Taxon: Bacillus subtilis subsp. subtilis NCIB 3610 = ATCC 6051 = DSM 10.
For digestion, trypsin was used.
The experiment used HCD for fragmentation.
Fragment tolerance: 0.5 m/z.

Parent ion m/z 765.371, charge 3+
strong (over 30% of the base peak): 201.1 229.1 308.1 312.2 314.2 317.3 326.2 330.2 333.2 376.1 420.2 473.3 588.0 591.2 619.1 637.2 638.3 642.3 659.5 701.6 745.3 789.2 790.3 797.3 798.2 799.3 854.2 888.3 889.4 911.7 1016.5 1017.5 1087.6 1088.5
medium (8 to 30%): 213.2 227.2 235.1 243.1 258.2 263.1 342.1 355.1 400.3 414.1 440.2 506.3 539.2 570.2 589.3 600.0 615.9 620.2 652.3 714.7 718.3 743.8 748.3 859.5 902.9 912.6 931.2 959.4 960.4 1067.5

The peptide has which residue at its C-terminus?
K = lysine.

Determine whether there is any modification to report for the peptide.
Modified: yes (cyclisation to pyroglutamate on the N-terminus and oxidation on M4).

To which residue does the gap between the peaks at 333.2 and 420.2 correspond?
A difference of 87.0 is observed; it matches serine (S), residue mass 87.0.

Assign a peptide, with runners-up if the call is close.
[Gln->pyro-Glu]-QTIM[Oxidation]DIFEHLHANPEVSWK (near certain, 99%)

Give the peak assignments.
m/z 308.1: b3-18
m/z 326.2: b3
m/z 333.2: y2
m/z 420.2: y3
m/z 440.2: y11(3+)
m/z 473.3: b4
m/z 570.2: b5-18
m/z 591.2: y10(2+)
m/z 659.5: y11(2+)
m/z 718.3: b12(2+)
m/z 745.3: y6
m/z 797.3: y13(2+)
m/z 854.2: y14(2+)
m/z 859.5: y7
m/z 888.3: b15(2+)
m/z 911.7: y15(2+)
m/z 959.4: b8-18
m/z 960.4: b8-17
m/z 1067.5: y9

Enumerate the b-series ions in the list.
b3, b4, b12 and b15.

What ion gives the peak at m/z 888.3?
It is b15(2+) at m/z 888.3: the first 15 residues (QTIMDIFEHLHANPE), charge 2+.

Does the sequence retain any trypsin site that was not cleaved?
There are none.